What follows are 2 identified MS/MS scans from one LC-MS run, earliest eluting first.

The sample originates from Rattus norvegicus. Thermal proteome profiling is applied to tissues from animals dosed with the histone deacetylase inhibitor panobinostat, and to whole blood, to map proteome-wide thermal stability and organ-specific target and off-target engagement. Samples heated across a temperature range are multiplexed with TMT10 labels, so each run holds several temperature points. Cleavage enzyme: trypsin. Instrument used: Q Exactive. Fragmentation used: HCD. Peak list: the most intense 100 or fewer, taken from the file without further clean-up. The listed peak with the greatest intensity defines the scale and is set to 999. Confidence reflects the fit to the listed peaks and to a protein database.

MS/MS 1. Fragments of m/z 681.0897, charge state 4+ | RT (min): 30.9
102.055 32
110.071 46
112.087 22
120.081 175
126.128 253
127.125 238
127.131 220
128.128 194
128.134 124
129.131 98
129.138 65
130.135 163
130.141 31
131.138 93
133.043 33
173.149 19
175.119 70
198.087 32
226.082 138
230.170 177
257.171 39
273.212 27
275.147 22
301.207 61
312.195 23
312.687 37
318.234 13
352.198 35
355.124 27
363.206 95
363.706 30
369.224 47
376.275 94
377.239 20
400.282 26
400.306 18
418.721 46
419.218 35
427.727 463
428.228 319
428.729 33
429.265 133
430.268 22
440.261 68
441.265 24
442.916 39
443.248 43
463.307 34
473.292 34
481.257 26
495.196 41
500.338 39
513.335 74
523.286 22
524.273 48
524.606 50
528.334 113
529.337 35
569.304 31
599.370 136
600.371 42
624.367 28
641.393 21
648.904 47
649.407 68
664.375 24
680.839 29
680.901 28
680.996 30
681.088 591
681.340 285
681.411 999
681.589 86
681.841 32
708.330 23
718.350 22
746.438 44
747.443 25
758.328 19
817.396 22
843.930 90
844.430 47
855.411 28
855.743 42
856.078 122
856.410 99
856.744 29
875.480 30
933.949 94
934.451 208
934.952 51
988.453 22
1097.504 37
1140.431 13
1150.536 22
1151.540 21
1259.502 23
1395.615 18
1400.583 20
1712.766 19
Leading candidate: (tmt)-AQVAFEC(cam)DEDK(tmt)DEREAPPR with an M+1 precursor
ID confidence: secure
Also possible: none close
Chemical formula: C109[13C]8H184N30[15N]2O40S
Calculated mass: 2719.3277 Da
Matched intensity: 67%
Backbone bonds with an ion: 15 of 18
Peaks accounted for:
102.06: E immonium
112.09: R-NH3 immonium
120.08: F immonium
126.13: reporter
127.13: reporter
127.13: reporter
128.13: reporter
128.13: reporter
129.13: reporter
129.14: reporter
130.14: reporter
130.14: reporter
131.14: reporter
133.04: C(cam) immonium
175.12: y1
230.17: intact tag
273.21: a1
301.21: b1
352.20: y3-NH3
363.21: y6^2+
363.71: y6^2+ isotope
369.22: y3
418.72: y7-H2O^2+
419.22: y7-NH3^2+
427.73: y7^2+
428.23: y7^2+ isotope
428.73: y7^2+ 2nd isotope
429.27: b2
430.27: b2 isotope
440.26: y4
441.27: y4 isotope
442.92: y9^3+
443.25: y9^3+ isotope
473.29: DK(tmt) internal
481.26: y10^3+
500.34: a3
524.27: y11^3+
524.61: y11^3+ isotope
528.33: b3
529.34: b3 isotope
569.30: y5
599.37: b4
600.37: b4 isotope
680.84: p^4+
681.09: p^4+ isotope
681.34: p^4+ 2nd isotope
681.59: p^4+ 3rd isotope
746.44: b5
747.44: b5 isotope
875.48: b6
933.95: b12^2+
934.45: b12^2+ isotope
934.95: b12^2+ 2nd isotope
1150.54: b8
1151.54: b8 isotope

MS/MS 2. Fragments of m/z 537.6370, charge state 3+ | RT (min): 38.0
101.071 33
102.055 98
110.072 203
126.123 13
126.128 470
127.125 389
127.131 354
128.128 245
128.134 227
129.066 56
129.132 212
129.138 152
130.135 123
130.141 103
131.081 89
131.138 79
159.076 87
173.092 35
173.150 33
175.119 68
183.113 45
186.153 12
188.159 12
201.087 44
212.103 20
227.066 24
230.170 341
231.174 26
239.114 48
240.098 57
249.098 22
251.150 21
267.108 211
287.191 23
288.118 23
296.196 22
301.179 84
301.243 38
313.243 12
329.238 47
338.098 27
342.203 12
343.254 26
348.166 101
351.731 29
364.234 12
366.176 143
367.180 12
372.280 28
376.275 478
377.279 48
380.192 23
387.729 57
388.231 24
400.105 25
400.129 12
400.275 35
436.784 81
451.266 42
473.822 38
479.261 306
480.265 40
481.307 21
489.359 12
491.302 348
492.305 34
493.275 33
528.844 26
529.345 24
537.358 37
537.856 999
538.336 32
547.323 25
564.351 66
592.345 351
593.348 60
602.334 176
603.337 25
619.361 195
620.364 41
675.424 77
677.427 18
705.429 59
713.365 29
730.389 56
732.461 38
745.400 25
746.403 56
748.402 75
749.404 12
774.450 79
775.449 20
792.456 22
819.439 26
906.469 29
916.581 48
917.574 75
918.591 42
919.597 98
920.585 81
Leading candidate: HEVLLISAEQDK(tmt)
ID confidence: secure
Also possible: none close
Chemical formula: C68[13C]4H120N17[15N]O23
Calculated mass: 1609.8878 Da
Matched intensity: 72%
Backbone bonds with an ion: 10 of 11
Taxon: Rattus norvegicus
Peaks accounted for:
101.07: Q immonium
102.06: E immonium
110.07: H immonium
126.12: reporter
126.13: reporter
127.13: reporter
127.13: reporter
128.13: reporter
128.13: reporter
129.13: reporter
129.14: reporter
130.14: reporter
130.14: reporter
131.08: SA-CO internal
131.14: reporter
159.08: SA internal
173.09: AE-CO internal
201.09: AE internal
230.17: intact tag
231.17: intact tag isotope
239.11: a2
249.10: b2-H2O
267.11: b2
288.12: SAE internal
301.18: y3-H2O^2+
342.20: EVL internal
348.17: b3-H2O
366.18: b3
367.18: b3 isotope
376.28: y1
377.28: y1 isotope
387.73: b7-H2O^2+
388.23: b7-H2O^2+ isotope
451.27: a4
479.26: b4
480.27: b4 isotope
491.30: y2
492.31: y2 isotope
564.35: a5
592.35: b5
593.35: b5 isotope
602.33: y3-NH3
603.34: y3-NH3 isotope
619.36: y3
620.36: y3 isotope
705.43: b6
730.39: y4-H2O
748.40: y4
749.40: y4 isotope
774.45: b7-H2O
775.45: b7-H2O isotope
792.46: b7
819.44: y5
906.47: y6